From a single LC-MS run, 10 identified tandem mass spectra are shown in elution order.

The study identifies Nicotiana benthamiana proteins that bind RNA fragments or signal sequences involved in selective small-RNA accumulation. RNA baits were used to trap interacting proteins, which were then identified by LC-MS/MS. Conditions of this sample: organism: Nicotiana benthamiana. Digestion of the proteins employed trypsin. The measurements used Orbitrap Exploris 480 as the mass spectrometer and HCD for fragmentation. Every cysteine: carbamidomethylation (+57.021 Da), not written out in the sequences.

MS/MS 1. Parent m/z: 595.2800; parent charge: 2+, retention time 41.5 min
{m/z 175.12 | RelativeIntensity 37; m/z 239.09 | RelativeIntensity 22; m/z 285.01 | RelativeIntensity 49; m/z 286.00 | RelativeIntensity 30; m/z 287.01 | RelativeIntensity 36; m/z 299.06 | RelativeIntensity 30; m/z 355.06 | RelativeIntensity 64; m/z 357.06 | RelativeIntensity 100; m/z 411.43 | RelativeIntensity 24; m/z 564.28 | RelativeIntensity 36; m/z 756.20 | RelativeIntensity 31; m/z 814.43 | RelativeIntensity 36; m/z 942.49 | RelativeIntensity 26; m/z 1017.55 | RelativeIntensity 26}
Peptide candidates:
  SCQHLNFQR, probability 99%
Formula: C49H76N18O15S
Calculated monoisotopic mass: 1188.5458 Da
Ions assigned:
175.12,y1
564.28,y4
814.43,y6
942.49,y7

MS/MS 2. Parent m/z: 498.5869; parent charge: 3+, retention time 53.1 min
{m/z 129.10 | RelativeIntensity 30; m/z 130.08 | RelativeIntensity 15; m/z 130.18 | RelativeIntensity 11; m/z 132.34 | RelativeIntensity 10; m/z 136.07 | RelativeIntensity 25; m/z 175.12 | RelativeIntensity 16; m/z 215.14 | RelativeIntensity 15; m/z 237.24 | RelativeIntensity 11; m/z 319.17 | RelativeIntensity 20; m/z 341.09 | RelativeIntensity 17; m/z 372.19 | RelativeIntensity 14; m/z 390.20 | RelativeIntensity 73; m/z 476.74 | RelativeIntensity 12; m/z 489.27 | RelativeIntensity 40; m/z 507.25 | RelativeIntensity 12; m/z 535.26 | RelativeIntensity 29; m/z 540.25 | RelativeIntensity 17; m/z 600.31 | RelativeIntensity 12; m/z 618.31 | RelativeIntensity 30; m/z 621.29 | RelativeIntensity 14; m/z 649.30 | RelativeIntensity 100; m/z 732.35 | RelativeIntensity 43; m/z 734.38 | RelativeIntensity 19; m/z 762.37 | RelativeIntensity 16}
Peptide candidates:
  RTGGYNINEVAGSR, probability 99%
Formula: C61H100N22O22
Calculated monoisotopic mass: 1492.7383 Da
Ions assigned:
136.07,imm(Y)
175.12,y1
319.17,y3
372.19,b4
390.20,y4
489.27,y5
535.26,b5
600.31,y6-H2O
618.31,y6
649.30,b6
732.35,y7
734.38,a7
762.37,b7

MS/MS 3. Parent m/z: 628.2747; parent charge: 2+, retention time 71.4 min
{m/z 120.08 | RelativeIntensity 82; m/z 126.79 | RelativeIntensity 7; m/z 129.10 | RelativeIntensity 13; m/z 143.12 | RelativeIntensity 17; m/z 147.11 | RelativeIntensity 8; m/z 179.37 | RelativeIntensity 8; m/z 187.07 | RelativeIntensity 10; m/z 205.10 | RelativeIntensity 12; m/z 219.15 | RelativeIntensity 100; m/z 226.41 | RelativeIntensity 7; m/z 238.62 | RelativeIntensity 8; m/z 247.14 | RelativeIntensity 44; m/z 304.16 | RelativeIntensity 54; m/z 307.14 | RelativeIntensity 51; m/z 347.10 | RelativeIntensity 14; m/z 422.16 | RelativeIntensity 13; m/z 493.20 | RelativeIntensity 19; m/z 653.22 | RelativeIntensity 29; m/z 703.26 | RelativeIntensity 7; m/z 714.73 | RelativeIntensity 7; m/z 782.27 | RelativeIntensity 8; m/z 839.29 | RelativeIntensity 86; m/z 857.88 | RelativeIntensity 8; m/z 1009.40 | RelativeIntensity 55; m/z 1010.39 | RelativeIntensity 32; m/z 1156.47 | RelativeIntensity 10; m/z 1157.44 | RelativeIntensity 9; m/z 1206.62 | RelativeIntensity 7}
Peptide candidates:
  VFGIGECADCK, probability 99%
Formula: C52H82N14O18S2
Calculated monoisotopic mass: 1254.5373 Da
Ions assigned:
120.08,imm(F)
129.10,y1-H2O
147.11,y1
187.07,int GE
205.10,int FG
219.15,a2
247.14,b2
304.16,b3
307.14,y2
347.10,int GEC
422.16,y3
493.20,y4
653.22,y5
782.27,y6
839.29,y7
1009.40,y9
1156.47,y10

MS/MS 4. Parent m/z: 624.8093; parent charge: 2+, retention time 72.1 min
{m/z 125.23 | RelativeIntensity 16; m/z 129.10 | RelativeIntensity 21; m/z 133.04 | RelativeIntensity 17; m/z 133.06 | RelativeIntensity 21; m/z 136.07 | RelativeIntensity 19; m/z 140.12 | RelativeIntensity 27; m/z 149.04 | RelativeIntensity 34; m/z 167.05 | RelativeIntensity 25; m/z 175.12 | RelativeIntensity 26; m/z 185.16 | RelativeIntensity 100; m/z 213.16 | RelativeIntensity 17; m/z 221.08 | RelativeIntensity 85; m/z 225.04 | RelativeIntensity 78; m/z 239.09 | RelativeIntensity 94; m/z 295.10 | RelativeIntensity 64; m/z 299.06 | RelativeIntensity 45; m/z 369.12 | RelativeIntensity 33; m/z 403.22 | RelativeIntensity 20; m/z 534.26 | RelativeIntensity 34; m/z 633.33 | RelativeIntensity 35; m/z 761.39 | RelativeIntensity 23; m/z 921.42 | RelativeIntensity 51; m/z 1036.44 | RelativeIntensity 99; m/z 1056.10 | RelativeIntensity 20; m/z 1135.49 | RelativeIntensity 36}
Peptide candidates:
  IVDCQVMLDR, probability 99%
Formula: C51H89N15O17S2
Calculated monoisotopic mass: 1247.6002 Da
Ions assigned:
133.04,imm(C(cam))
175.12,y1
185.16,a2
213.16,b2
403.22,y3
534.26,y4
633.33,y5
761.39,y6
921.42,y7
1036.44,y8
1135.49,y9

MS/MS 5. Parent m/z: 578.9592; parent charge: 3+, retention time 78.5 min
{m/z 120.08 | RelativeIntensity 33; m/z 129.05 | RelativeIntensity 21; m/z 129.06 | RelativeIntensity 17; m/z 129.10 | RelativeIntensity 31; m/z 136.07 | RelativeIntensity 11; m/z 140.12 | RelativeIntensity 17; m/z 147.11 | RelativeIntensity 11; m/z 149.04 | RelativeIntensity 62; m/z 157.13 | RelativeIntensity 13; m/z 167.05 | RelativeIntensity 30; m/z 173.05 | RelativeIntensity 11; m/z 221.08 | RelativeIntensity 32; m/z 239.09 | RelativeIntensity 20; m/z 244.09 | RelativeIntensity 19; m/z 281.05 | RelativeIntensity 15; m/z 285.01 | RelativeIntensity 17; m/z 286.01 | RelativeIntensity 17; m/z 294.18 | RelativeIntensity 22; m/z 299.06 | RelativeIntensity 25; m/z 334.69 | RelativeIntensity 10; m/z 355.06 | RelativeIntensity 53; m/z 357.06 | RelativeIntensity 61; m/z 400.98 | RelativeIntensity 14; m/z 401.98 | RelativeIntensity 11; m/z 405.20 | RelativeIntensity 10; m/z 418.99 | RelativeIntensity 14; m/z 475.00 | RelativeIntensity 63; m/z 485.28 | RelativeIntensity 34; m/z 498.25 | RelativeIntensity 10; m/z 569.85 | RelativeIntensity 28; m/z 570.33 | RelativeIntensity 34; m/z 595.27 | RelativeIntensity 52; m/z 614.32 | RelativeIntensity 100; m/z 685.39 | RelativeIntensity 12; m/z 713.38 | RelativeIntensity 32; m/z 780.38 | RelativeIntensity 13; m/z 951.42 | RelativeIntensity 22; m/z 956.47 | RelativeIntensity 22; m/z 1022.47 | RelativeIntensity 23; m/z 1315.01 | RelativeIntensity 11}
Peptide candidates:
  RISQEVAGDALGDEFK, probability 90%
Formula: C74H119N21O27
Calculated monoisotopic mass: 1733.8584 Da
Ions assigned:
120.08,imm(F)
129.10,y1-H2O
147.11,y1
244.09,int AGD
294.18,y2
405.20,y3-H2O
485.28,b4
595.27,y5
614.32,b5
685.39,a6
713.38,b6
951.42,y9
956.47,b9
1022.47,y10

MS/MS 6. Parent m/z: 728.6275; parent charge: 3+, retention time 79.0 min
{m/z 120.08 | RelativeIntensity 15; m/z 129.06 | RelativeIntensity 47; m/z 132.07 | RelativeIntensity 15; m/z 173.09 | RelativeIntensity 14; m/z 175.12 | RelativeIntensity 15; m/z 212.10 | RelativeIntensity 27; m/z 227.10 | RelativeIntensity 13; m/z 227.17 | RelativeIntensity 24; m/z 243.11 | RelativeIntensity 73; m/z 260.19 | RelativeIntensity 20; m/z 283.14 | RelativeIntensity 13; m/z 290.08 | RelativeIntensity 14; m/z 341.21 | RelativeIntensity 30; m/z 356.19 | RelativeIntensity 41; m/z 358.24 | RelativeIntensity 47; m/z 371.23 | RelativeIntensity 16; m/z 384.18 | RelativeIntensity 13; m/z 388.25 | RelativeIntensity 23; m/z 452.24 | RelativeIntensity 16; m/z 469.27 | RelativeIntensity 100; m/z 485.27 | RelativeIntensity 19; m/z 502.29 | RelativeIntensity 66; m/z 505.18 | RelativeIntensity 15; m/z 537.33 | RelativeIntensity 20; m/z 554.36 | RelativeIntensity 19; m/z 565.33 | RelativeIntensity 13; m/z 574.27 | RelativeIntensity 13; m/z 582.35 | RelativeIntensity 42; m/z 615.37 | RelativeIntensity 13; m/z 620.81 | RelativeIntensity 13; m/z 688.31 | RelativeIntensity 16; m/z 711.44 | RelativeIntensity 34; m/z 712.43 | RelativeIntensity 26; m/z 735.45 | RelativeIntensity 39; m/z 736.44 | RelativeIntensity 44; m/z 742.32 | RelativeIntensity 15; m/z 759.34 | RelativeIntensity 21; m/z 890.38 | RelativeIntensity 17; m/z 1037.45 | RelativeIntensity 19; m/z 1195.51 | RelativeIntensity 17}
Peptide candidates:
  ECPNAECGAGTFMANHFDR, probability 90%
Formula: C89H130N28O31S3
Calculated monoisotopic mass: 2182.8619 Da
Ions assigned:
120.08,imm(F)
175.12,y1
290.08,b2
574.27,y4
688.31,y5
759.34,y6
890.38,y7
1037.45,y8
1195.51,y10

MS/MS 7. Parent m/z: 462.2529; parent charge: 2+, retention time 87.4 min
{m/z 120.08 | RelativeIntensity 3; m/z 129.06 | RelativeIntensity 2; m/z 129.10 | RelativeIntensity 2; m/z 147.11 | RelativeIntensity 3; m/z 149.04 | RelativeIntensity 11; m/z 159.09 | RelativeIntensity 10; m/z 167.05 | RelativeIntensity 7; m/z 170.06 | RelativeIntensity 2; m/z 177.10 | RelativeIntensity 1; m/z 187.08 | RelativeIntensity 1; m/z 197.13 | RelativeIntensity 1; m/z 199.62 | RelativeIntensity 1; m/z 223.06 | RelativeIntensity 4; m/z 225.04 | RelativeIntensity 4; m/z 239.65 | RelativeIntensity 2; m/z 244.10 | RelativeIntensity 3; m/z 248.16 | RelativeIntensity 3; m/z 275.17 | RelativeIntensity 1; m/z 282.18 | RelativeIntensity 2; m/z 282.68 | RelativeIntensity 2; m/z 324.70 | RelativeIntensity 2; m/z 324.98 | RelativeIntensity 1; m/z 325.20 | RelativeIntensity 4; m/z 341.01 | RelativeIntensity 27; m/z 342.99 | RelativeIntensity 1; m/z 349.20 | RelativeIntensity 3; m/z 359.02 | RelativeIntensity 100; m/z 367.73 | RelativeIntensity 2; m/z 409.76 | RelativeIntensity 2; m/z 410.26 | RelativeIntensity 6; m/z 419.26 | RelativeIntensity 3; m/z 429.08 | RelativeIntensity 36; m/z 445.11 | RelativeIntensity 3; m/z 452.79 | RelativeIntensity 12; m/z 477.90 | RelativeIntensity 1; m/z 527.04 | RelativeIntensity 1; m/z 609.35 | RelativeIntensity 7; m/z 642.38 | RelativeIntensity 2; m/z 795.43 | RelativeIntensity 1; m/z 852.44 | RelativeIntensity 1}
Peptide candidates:
  AGWFLTTK, probability 90%
Formula: C45H66N10O11
Calculated monoisotopic mass: 922.4913 Da
Ions assigned:
120.08,imm(F)
129.06,b2
129.10,y1-H2O
147.11,y1
159.09,imm(W)
248.16,y2
349.20,y3
609.35,y5
795.43,y6
852.44,y7

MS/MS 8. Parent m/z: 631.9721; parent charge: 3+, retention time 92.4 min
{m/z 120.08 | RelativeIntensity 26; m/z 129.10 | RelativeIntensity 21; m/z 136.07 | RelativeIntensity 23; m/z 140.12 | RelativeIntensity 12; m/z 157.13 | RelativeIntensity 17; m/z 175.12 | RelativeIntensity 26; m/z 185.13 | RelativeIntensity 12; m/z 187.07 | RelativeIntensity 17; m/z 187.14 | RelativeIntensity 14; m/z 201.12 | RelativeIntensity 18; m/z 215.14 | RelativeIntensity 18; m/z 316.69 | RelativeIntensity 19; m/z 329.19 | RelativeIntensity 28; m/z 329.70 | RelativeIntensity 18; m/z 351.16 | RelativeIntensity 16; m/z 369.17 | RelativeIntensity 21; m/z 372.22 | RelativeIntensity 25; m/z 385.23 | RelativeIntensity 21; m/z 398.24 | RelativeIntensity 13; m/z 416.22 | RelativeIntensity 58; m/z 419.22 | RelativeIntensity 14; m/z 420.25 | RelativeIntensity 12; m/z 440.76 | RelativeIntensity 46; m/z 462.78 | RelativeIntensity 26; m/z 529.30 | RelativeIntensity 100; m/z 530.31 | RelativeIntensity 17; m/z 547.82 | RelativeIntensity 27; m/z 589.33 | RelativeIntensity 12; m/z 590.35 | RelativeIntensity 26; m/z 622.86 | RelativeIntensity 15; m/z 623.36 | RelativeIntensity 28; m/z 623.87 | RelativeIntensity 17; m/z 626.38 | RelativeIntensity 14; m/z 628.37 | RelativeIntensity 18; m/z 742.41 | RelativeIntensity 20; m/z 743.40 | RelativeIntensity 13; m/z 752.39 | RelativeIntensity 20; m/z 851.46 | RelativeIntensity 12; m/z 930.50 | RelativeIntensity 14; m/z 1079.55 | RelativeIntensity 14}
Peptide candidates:
  EGVTLMMSDSTNVLSPGR, probability 90%
Formula: C77H132N22O29S2
Calculated monoisotopic mass: 1892.8972 Da
Ions assigned:
175.12,y1
187.07,b2
329.19,y3
369.17,b4-H2O
416.22,y4
529.30,y5
628.37,y6
742.41,y7
930.50,y9

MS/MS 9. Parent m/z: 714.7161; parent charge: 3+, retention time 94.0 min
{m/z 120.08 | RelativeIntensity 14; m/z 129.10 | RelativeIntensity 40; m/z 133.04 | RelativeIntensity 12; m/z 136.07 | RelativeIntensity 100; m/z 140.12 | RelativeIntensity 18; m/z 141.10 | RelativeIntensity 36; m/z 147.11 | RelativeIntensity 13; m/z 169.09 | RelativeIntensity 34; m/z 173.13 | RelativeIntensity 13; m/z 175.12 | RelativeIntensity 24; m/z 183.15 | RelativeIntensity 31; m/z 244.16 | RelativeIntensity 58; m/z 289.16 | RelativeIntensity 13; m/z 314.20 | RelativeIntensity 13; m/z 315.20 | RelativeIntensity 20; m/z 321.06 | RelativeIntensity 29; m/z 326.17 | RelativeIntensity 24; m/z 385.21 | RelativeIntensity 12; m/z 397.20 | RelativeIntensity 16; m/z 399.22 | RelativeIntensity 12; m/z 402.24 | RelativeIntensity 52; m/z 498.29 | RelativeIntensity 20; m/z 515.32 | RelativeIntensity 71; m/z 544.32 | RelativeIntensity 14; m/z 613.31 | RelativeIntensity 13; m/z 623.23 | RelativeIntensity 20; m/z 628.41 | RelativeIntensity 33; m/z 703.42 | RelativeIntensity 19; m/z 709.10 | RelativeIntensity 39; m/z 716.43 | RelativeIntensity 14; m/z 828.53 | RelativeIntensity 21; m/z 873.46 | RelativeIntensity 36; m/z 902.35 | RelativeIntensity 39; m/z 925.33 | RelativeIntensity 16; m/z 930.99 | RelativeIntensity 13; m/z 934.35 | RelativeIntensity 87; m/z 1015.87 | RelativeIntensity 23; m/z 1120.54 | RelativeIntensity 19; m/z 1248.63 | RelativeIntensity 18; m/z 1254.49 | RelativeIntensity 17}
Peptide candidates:
  APIDPSTLVKVEDIDAYAPK, probability 90%
Formula: C97H156N22O32
Calculated monoisotopic mass: 2141.1256 Da
Ions assigned:
129.10,y1-H2O
136.07,imm(Y)
141.10,a2
147.11,y1
169.09,b2
244.16,y2
314.20,int TLV
315.20,y3
326.17,int PID
397.20,b4
399.22,int PSTL
873.46,y16^2
1120.54,y10
1248.63,y11

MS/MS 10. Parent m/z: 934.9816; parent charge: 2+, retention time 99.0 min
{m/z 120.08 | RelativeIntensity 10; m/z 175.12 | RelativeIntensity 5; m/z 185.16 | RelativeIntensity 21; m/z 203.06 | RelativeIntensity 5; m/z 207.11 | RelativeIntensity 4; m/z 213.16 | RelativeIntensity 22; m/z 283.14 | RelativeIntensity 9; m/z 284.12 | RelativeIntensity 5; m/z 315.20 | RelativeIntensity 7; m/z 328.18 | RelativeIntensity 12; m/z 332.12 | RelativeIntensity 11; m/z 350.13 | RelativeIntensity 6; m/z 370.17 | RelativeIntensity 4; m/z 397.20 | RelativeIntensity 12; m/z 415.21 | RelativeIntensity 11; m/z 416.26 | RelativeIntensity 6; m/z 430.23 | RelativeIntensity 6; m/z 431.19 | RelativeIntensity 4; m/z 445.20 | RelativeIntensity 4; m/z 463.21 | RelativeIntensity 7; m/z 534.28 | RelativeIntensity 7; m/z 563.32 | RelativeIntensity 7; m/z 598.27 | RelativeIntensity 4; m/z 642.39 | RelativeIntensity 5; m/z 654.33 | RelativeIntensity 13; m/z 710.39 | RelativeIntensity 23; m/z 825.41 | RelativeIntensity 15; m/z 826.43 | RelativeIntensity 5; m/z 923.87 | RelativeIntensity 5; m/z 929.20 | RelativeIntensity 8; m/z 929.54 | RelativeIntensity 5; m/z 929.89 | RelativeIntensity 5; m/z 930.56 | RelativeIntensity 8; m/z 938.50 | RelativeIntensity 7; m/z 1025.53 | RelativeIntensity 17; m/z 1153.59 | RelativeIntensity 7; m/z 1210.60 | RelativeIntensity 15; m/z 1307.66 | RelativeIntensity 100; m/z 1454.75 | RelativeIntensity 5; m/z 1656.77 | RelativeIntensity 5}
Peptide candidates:
  IVDSFPGQSIDFFGALR, probability 99%
Formula: C87H129N21O25
Calculated monoisotopic mass: 1867.9468 Da
Ions assigned:
120.08,imm(F)
175.12,y1
185.16,a2
203.06,int DS
213.16,b2
283.14,int PGQ
328.18,b3
332.12,int DSF-H2O
350.13,int DSF
397.20,b4-H2O
415.21,b4
416.26,y4
463.21,int SIDF
563.32,y5
654.33,y12^2
710.39,y6
825.41,y7
938.50,y8
1025.53,y9
1153.59,y10
1210.60,y11
1307.66,y12
1454.75,y13
1656.77,y15